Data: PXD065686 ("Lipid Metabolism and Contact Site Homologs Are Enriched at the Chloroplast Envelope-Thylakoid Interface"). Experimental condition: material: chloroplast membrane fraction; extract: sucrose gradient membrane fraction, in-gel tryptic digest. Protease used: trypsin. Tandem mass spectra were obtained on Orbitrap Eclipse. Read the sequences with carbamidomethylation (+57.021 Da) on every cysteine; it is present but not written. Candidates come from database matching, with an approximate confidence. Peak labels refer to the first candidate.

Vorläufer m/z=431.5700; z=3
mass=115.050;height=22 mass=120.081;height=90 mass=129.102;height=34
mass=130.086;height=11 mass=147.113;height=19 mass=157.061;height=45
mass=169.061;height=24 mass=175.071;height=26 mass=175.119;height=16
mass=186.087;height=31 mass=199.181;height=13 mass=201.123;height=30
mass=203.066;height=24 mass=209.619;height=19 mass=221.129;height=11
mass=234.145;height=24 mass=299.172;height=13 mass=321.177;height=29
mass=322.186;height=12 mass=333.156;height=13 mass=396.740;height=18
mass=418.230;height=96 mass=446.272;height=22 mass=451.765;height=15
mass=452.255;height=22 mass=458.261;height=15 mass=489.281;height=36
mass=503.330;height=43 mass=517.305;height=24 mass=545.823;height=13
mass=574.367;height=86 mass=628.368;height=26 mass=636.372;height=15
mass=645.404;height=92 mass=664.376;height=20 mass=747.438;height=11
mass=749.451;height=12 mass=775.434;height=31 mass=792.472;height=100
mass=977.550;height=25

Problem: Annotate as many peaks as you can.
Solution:
| m/z | ion |
|---|---|
| 147.113 | y1 |
| 503.330 | y4 |
| 574.367 | y5 |
| 645.404 | y6 |
| 792.472 | y7 |
| 396.740 | y7++ |
| 977.550 | y9 |
| 489.281 | y9++ |
| 545.823 | y10++ |
| 203.066 | b2 |
| 129.102 | y1-H2O |
| 130.086 | y1-NH3 |
| 451.765 | y8-H2O++ |
| 452.255 | y8-NH3++ |
| 175.071 | a2 |
| 186.087 | GQ internal |
| 201.123 | SI internal |
| 299.172 | IGQ internal |
| 333.156 | GQF internal |
| 120.081 | Imm-F |

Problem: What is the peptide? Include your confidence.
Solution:
1. SDIGQFAASIRK [confident, 99%]

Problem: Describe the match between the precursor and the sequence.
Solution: By calculation the m/z is 431.5701, which means an error of -0.2 ppm.

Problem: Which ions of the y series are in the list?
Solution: y1, y4, y5, y6, y7, y9 and y10.

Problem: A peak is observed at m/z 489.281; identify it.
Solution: At m/z 489.281 the ion is y9++, which denotes the last 9 residues (GQFAASIRK), charge 2+.